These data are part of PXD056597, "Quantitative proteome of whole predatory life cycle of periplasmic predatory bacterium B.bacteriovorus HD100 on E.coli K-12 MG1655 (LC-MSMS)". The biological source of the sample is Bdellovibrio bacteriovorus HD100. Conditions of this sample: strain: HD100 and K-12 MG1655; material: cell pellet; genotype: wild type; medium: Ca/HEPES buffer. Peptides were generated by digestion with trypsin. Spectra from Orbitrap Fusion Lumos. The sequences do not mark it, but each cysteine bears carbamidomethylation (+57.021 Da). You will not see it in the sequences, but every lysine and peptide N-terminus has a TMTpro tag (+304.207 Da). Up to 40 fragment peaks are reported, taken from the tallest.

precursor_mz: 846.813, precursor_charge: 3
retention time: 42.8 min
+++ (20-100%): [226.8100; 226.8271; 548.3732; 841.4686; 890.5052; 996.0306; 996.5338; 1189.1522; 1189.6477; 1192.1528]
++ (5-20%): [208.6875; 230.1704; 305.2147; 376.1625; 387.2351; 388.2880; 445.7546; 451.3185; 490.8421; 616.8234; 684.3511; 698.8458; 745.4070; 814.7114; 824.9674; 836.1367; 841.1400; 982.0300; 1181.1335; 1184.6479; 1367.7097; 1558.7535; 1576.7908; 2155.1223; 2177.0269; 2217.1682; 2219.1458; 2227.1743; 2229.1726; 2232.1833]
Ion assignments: y1 +K at 451.3185, y2 +P at 548.3732, y3(2+) +K at 490.8421, y8(2+) at 824.9674, b5 at 890.5052, b5(2+) at 445.7546, b8(2+) +NNN at 616.8234, b10 +YY at 1558.7535, b11(2+) +K at 996.0306, p-NH3(3+) at 841.1400, cleaved tag at 305.2147, p-NH3(3+)+i at 841.4686, b11(2+)+i at 996.5338
Leading candidate: RVTNDNNNYYKPK
Match confidence: high
Alternatives: none
Elemental formula: C94[13C]21H183N25[15N]6O32
Explained intensity: 40%
Cleavages seen: 5 of 12
Protein match: Tol-Pal system protein TolB (tolB, Q6MRB2)
Protein positions: 443-455
Neutral mass: 2537.417 Da
Order not shown by the fragments: R1-D5